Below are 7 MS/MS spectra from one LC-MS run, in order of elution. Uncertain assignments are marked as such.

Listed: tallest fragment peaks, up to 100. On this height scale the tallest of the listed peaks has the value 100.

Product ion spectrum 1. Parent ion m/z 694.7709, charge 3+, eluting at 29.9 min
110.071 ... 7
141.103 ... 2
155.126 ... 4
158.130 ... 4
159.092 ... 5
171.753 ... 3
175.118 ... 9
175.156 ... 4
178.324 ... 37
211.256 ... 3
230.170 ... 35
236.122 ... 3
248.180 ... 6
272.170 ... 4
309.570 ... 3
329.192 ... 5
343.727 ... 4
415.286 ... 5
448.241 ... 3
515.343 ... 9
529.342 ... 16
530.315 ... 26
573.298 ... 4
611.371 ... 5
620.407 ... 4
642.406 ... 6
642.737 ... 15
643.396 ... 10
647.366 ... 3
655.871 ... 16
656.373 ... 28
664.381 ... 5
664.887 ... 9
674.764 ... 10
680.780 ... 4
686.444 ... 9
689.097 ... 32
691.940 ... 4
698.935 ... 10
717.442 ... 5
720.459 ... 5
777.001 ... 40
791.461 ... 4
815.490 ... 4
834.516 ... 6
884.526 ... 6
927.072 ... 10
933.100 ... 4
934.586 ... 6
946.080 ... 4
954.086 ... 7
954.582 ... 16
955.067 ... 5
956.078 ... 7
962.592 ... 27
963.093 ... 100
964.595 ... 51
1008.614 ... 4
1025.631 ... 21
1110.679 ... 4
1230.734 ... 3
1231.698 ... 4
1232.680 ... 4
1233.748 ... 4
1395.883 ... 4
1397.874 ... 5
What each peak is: y1 +R at 175.118, y2 +P at 272.170, y3 +G at 329.192, y4 +K(tmt) at 686.444, y4^2 at 343.727, y5 +E at 815.490, y7 +PI at 1025.631, y8^2 +K(tmt) at 691.940, y9^2 +G at 720.459, y10^2 +I at 777.001, y11^2 +D at 834.516, b2 +GK(tmt) at 415.286, b3 +D at 530.315, b4 +I at 643.396, b6^2 +GK(tmt) at 529.342, b9^2 +PIE at 698.935, b12^2 +K(tmt)GP at 954.582, y7-NH3 at 1008.614, b12-NH3^2 at 946.080, precursor-NH3^3 at 689.097, whole tag at 230.170
Suggested sequence: GK(tmt)DIGK(tmt)PIEK(tmt)GPR 99%
Taxon: Homo sapiens

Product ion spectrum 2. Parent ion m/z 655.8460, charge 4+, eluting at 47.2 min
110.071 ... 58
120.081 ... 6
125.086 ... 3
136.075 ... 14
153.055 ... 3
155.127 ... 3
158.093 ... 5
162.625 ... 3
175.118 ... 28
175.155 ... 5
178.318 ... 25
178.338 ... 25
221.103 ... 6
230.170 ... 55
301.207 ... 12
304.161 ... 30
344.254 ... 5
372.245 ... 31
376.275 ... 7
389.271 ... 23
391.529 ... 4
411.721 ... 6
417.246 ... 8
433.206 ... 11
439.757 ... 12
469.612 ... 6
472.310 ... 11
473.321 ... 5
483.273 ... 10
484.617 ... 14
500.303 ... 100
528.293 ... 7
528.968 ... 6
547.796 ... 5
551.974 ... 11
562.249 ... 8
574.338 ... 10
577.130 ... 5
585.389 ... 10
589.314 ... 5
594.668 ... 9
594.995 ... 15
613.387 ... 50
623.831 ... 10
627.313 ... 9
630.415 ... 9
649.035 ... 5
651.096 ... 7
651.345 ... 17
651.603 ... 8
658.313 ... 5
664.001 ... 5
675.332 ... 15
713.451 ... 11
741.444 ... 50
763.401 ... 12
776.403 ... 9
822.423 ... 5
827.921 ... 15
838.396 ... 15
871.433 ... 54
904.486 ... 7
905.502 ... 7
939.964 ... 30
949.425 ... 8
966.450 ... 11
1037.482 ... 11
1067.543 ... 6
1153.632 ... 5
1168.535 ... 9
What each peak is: y1 +R at 175.118, y2 +E at 304.161, y3 +E at 433.206, y4 +E at 562.249, y5 +L at 675.332, y6 +Y at 838.396, y7 +Q at 966.450, y8 +A at 1037.482, y9 +M at 1168.535, y10^2 +K(tmt) at 763.401, y11^2 +E at 827.921, y12^2 +S at 871.433, y13^2 +H at 939.964, b1 +(tmt)-A at 301.207, b2 +A at 372.245, b3 +Q at 500.303, b4 +L at 613.387, b5 +Q at 741.444, b6^2 +H at 439.757, b7^2 +S at 483.273, b8^2 +E at 547.796, b9^3 +K(tmt) at 484.617, b10^3 +M at 528.293, b11^3 +A at 551.974, b12^3 +Q at 594.668, y1-NH3 at 158.093, y5-NH3 at 658.313, y7-NH3 at 949.425, a2 at 344.254, a3 at 472.310, a4 at 585.389, a5 at 713.451, precursor-H2O^4 at 651.096, precursor-NH3^4 at 651.345, int SEK(tmt) at 574.338, H immonium at 110.071, Y immonium at 136.075, whole tag at 230.170
Suggested sequence: (tmt)-AAQLQHSEK(tmt)MAQYLEEER via the M+1 peak 99%
Taxon: Homo sapiens

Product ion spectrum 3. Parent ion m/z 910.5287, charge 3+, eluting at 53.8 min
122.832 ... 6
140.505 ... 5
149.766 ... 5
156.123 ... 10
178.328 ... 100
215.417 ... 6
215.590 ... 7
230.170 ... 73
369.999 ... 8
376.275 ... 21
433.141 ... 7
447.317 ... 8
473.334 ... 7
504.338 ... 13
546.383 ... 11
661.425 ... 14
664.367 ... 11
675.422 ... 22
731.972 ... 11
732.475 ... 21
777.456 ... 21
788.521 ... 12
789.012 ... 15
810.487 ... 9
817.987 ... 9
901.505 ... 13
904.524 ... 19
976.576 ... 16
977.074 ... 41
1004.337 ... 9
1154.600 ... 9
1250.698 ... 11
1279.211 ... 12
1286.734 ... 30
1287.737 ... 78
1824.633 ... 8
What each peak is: y1 +K(tmt) at 376.275, y2 +Q at 504.338, y3 +C(cam) at 664.367, y4 +I at 777.456, b3^2 +(tmt)-FK(tmt)K(tmt) at 546.383, b5^2 +EE at 675.422, b6^2 +I at 731.972, b7^2 +L at 788.521, b11^2 at 976.576, precursor-NH3^3 at 904.524, whole tag at 230.170, b6^2 M+1 at 732.475, b11^2 M+1 at 977.074
Suggested sequence: (tmt)-FK(tmt)K(tmt)EEILSSSDIC(cam)QK(tmt) via the M+1 peak 99%
Taxon: Homo sapiens

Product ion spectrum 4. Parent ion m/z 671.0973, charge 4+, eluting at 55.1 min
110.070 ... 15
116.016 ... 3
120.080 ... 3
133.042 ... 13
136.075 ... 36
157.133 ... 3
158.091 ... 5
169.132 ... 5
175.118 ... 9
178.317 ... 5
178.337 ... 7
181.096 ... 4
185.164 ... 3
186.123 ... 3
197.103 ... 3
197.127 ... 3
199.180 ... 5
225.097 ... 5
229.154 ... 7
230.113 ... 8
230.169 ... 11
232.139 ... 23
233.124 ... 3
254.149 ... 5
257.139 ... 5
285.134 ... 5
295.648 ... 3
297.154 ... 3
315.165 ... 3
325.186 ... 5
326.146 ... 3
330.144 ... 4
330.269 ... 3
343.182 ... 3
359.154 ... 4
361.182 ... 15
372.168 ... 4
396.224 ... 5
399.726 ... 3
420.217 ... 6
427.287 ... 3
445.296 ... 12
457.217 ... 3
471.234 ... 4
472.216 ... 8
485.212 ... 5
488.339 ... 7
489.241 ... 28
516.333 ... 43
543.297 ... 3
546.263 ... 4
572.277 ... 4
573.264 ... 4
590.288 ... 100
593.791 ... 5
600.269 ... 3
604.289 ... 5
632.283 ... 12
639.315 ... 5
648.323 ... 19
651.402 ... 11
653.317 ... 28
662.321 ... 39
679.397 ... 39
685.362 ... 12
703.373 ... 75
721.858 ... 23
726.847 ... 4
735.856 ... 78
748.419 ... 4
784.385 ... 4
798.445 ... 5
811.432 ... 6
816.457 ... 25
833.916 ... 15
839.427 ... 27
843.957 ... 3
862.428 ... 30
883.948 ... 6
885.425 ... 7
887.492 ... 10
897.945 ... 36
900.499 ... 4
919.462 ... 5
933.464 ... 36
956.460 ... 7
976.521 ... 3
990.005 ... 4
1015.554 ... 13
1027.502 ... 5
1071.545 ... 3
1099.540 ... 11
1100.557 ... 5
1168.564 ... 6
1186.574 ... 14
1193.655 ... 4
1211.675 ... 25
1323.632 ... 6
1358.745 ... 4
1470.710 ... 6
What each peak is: y1 +R at 175.118, y2 +G at 232.139, y3 +E at 361.182, y3^2 at 181.096, y4 +Q at 489.241, y5 +T at 590.288, y5^2 at 295.648, y6 +L at 703.373, y7 +L at 816.457, y8 +A at 887.492, y10 +GA at 1015.554, y12 +PV at 1211.675, y13 +F at 1358.745, b2 +K(tmt)S at 445.296, b3 +A at 516.333, b4 +Y at 679.397, b5 +C(cam) at 839.427, b5^2 at 420.217, b7 +PY at 1099.540, b8 +S at 1186.574, b8^2 at 593.791, b9 +H at 1323.632, b9^2 at 662.321, b10 +F at 1470.710, b10^2 at 735.856, b11^2 +P at 784.385, b12^2 +V at 833.916, b13^2 +G at 862.428, b14^2 +A at 897.945, b15^2 +A at 933.464, b16^2 +L at 990.005, y1-NH3 at 158.091, y4-H2O at 471.234, y4-NH3 at 472.216, y5-H2O at 572.277, y5-NH3 at 573.264, y6-H2O at 685.362, y6-H2O^2 at 343.182, y7-H2O at 798.445, y7-H2O^2 at 399.726, y12-H2O at 1193.655, b2-H2O at 427.287, b6-NH3 at 919.462, b8-H2O at 1168.564, b9-H2O^2 at 653.317, b10-H2O^2 at 726.847, a1 at 330.269, a3 at 488.339, a4 at 651.402, a5 at 811.432, a7 at 1071.545, int PV-CO at 169.132, int SH-CO at 197.103, int PV at 197.127, int SH at 225.097, int TQ at 230.113, int PVG at 254.149, int HF-CO at 257.139, int HF at 285.134, int PVGA at 325.186, int TQE at 359.154, int SHF at 372.168, int PVGAA at 396.224, int PYSH at 485.212, int PYSHF at 632.283, H immonium at 110.070, F immonium at 120.080, C(cam) immonium at 133.042, Y immonium at 136.075, whole tag at 230.169
Suggested sequence: K(tmt)SAYC(cam)PYSHFPVGAALLTQEGR 50%; (tmt)-KSAYC(cam)PYSHFPVGAALLTQEGR 50%
Taxon: Homo sapiens

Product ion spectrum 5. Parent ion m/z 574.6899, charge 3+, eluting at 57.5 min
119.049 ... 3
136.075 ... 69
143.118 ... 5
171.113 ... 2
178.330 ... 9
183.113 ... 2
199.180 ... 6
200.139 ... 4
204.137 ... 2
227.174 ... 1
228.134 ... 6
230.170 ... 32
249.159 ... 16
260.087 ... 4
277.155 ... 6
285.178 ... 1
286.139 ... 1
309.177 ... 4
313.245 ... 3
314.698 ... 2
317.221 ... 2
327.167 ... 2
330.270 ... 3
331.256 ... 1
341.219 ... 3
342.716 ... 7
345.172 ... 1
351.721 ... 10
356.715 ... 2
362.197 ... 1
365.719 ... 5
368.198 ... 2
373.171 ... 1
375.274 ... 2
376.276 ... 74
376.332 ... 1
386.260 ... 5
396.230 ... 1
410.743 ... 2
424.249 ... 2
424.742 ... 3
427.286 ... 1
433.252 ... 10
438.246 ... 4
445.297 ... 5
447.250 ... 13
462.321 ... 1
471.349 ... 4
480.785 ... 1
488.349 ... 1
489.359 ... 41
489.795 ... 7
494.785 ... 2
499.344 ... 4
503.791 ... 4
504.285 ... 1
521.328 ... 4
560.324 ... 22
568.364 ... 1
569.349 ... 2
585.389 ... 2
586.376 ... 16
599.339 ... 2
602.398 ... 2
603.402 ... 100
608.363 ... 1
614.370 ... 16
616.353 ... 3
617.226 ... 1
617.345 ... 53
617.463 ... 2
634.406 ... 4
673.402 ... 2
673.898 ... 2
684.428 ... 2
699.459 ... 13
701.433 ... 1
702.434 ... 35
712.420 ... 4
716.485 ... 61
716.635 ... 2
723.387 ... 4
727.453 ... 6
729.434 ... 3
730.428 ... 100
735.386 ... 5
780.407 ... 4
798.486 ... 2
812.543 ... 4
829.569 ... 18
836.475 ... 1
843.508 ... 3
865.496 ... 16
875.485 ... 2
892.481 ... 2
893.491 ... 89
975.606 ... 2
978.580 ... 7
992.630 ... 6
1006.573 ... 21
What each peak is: y1 +K(tmt) at 376.276, y2 +L at 489.359, y3 +N at 603.402, y4 +I at 716.485, y5 +I at 829.569, y6 +Y at 992.630, b2 +K(tmt)S at 445.297, b3 +D at 560.324, b4 +G at 617.345, b4^2 at 309.177, b5 +I at 730.428, b5^2 at 365.719, b6 +Y at 893.491, b6^2 at 447.250, b7 +I at 1006.573, b7^2 at 503.791, b10^2 +INL at 673.898, y2-H2O at 471.349, y3-H2O at 585.389, y3-NH3 at 586.376, y4-NH3 at 699.459, y5-NH3 at 812.543, y6-NH3 at 975.606, b2-H2O at 427.286, b4-H2O at 599.339, b5-H2O at 712.420, b5-H2O^2 at 356.715, b6-H2O at 875.485, b6-H2O^2 at 438.246, b7-H2O^2 at 494.785, a1 at 330.270, a5 at 702.434, a6 at 865.496, a7 at 978.580, int GI-CO at 143.118, int GI at 171.113, int II-CO at 199.180, int IN-CO at 200.139, int II at 227.174, int IN at 228.134, int IY-CO at 249.159, int SDG at 260.087, int IY at 277.155, int DGI at 286.139, int IIN at 341.219, int SDGI at 373.171, int YIIN at 504.285, Y immonium at 136.075, whole tag at 230.170
Suggested sequence: K(tmt)SDGIYIINLK(tmt) 75%; (tmt)-KSDGIYIINLK(tmt) 25%

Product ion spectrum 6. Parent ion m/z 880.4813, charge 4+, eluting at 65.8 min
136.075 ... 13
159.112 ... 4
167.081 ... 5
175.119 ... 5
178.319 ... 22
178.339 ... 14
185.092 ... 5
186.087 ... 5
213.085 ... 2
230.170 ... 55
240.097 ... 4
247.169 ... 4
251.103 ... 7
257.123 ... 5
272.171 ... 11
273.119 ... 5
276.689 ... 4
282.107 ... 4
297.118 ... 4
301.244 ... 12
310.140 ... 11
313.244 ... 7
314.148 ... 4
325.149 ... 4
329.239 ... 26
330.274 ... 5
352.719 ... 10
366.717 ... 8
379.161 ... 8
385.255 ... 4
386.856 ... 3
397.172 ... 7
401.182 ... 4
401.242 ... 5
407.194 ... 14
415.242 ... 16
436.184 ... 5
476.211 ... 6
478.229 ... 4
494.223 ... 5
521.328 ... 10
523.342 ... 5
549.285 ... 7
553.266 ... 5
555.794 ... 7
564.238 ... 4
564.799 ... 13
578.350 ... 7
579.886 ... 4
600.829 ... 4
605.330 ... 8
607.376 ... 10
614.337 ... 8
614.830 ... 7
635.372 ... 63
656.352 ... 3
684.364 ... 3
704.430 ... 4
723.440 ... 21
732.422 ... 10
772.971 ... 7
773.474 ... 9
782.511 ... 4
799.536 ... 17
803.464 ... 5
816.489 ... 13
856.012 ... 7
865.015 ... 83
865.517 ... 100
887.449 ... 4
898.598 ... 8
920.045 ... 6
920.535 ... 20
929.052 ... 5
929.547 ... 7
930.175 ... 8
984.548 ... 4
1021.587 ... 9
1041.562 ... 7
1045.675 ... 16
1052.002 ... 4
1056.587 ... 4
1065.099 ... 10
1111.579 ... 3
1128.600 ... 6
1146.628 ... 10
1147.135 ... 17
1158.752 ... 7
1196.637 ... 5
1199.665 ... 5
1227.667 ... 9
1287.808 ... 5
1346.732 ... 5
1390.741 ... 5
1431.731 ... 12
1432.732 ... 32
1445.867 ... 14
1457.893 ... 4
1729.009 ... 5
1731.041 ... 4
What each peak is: y1 +R at 175.119, y2 +P at 272.171, y3 +I at 385.255, y5 +GK(tmt) at 799.536, y6 +V at 898.598, y7 +F at 1045.675, y7^2 at 523.342, y8 +I at 1158.752, y8^2 at 579.886, y9 +E at 1287.808, y11 +GT at 1445.867, y11^2 at 723.440, y12^2 +V at 772.971, y13^2 +S at 816.489, y14 +P at 1729.009, y14^2 at 865.015, y15^2 +Q at 929.052, y17^2 +GQ at 1021.587, y18^2 +S at 1065.099, y19^2 +Y at 1146.628, b2 +K(tmt)Y at 521.328, b3 +G at 578.350, b4 +G at 635.372, b5 +P at 732.422, b5^2 at 366.717, b6^2 +P at 415.242, b8 +PD at 1041.562, b9 +S at 1128.600, b9^2 at 564.799, b10 +V at 1227.667, b10^2 at 614.337, b11 +Y at 1390.741, y5-NH3 at 782.511, y14-H2O^2 at 856.012, y15-H2O^2 at 920.045, y15-NH3^2 at 920.535, y16-NH3^2 at 984.548, y18-NH3^2 at 1056.587, b9-NH3 at 1111.579, b9-H2O^2 at 555.794, b10-H2O^2 at 605.330, b15-NH3^2 at 887.449, a1 at 330.274, a4 at 607.376, a5 at 704.430, a10 at 1199.665, int PS-H2O at 167.081, int PS at 185.092, int GQ at 186.087, int PD at 213.085, int YS at 251.103, int QQ at 257.123, int SGQ at 273.119, int PPD at 310.140, int GQQ at 314.148, int PPDS at 397.172, int SGQQ at 401.182, int PPPD at 407.194, int YSGQ at 436.184, int PPPDS at 494.223, Y immonium at 136.075, whole tag at 230.170, y12^2 M+1 at 773.474, y14^2 M+1 at 865.517, y15^2 M+1 at 929.547, y19^2 M+1 at 1147.135
Suggested sequence: K(tmt)YGGPPPDSVYSGQQPSVGTEIFVGK(tmt)IPR 99%
Taxon: Homo sapiens

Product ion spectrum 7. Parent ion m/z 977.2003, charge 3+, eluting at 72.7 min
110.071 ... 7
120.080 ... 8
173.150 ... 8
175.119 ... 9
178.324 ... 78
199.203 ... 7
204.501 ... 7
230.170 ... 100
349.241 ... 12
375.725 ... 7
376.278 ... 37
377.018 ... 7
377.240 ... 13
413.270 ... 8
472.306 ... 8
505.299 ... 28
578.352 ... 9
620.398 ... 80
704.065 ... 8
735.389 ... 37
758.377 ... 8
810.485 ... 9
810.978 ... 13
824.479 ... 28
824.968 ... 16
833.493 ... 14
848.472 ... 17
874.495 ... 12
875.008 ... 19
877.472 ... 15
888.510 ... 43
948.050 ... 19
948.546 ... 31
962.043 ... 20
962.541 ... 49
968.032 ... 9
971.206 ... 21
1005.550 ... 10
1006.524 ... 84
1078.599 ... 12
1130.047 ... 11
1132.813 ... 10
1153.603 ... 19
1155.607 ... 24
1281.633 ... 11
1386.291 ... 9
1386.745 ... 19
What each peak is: y1 +K(tmt) at 376.278, y3 +PF at 620.398, y6 +PC(cam)E at 1006.524, y7 +F at 1153.603, b1 +(tmt)-F at 377.240, b2 +Q at 505.299, b4 +TE at 735.389, b5 +I at 848.472, b10^2 at 824.479, b11^2 +Q at 888.510, b12^2 +F at 962.043, y12-H2O^2 at 968.032, a1 at 349.241, a3 at 578.352, int NK(tmt) at 472.306, F immonium at 120.080, whole tag at 230.170, b12^2 M+1 at 962.541
Suggested sequence: (tmt)-FQTEIQTVNK(tmt)QFPC(cam)EPFK(tmt) via the M+1 peak 99%
Taxon: Homo sapiens

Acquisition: Sample: Homo sapiens. The study tests whether reduced nicotinamide mononucleotide (NMNH) raises NAD+ and NADH more strongly than NMN and how it affects glycolysis, the TCA cycle and cell growth. Proteomics of human cultured cells treated with NMNH or control used TMT sixplex labelling, so each run holds a mix of conditions, apparently split into HPLC fractions. Experimental condition: material: cultured cells. The protease used was trypsin. Which instrument and fragmentation? Orbitrap Fusion Lumos and HCD.